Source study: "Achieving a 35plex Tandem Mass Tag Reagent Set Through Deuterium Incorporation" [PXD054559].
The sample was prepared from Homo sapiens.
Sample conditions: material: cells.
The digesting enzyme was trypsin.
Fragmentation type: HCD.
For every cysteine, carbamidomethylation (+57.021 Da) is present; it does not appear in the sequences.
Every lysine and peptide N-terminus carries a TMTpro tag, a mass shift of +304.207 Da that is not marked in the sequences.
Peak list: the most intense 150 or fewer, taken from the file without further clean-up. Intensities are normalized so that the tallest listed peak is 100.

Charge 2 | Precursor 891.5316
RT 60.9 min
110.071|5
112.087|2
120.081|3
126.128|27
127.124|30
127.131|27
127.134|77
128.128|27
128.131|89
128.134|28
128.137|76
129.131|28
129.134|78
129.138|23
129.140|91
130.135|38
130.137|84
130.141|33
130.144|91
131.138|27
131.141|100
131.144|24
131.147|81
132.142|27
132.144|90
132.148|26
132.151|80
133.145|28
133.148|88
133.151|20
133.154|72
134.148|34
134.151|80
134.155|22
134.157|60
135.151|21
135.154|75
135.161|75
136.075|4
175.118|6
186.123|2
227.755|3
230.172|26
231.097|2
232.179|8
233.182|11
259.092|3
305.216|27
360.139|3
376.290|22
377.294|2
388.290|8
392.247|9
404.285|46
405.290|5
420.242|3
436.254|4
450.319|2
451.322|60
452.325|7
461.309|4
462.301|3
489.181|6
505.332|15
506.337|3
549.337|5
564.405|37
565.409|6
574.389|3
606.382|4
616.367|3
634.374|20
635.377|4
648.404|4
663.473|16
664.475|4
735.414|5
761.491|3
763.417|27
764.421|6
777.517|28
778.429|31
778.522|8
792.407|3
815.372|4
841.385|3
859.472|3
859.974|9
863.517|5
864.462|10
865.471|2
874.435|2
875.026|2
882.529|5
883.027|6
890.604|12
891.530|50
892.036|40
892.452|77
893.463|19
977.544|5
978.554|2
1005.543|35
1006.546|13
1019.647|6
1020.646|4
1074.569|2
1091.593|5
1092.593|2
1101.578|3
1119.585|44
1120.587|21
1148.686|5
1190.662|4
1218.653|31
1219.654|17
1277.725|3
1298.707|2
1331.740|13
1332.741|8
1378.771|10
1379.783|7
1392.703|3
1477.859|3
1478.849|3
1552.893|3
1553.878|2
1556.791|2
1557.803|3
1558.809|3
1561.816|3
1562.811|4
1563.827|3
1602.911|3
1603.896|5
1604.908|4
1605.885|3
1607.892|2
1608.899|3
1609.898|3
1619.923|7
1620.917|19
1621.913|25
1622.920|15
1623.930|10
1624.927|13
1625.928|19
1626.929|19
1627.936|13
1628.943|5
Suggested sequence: VTEEEINVLK
Reliability: 99%
Modified residues: only the fixed ones
Theoretical neutral mass: 1781.0432 Da
Precursor mass error: +3.1 ppm
Intensity explained: 84%
From protein: Ankycorbin (RAI14, Q9P0K7)
Neutral mass: 1781.049 Da
Peak annotations:
ion	m/z
reporter ion	131.141
reporter ion	130.144
reporter ion	129.140
reporter ion	132.144
reporter ion	128.131
reporter ion	133.148
reporter ion	130.137
reporter ion	131.147
reporter ion	132.151
reporter ion	134.151
reporter ion	129.134
reporter ion	127.134
reporter ion	128.137
reporter ion	135.154
reporter ion	135.161
reporter ion	133.154
reporter ion	134.157
y(1)	451.322
p^2	891.530
b(1)	404.285
b(7)	1119.585
p^2 M+1	892.036
reporter ion	130.135
y(2)	564.405
b(6)	1005.543
reporter ion	134.148
reporter ion	130.141
b(8)	1218.653
reporter ion	127.124
y(4)	777.517
reporter ion	129.131
reporter ion	133.145
reporter ion	128.134
reporter ion	126.128
whole tag	305.216
reporter ion	132.142
reporter ion	128.128
b(4)	763.417
reporter ion	127.131
reporter ion	131.138
reporter ion	132.148
reporter ion	131.144
reporter ion	129.138
reporter ion	134.155
a(1)	376.290
reporter ion	135.151
b(7) M+1	1120.587
b(3)	634.374
reporter ion	133.151
b(8) M+1	1219.654
y(3)	663.473
b(2)	505.332
b(9)	1331.740
b(6) M+1	1006.546
y(9)	1378.771
y(4) M+1	778.522
b(9) M+1	1332.741
y(1) M+1	452.325
y(9) M+1	1379.783
y(2) M+1	565.409
int(TEEE)	489.181
b(4) M+1	764.421
y(6)	1019.647
p-H2O^2 M+1	883.027
a(6)	977.544
y(7)	1148.686
b(1) M+1	405.290
p-H2O^2	882.529
a(7)	1091.593
a(8)	1190.662
b(3) M+1	635.377
y(3) M+1	664.475
a(3)	606.382
y(6) M+1	1020.646
int(EE)	259.092
b(7)-H2O	1101.578
int(TEE)	360.139
y(8)	1277.725
b(2) M+1	506.337
b(3)-H2O	616.367
a(1) M+1	377.294
a(7) M+1	1092.593
a(6) M+1	978.554
int(TE)	231.097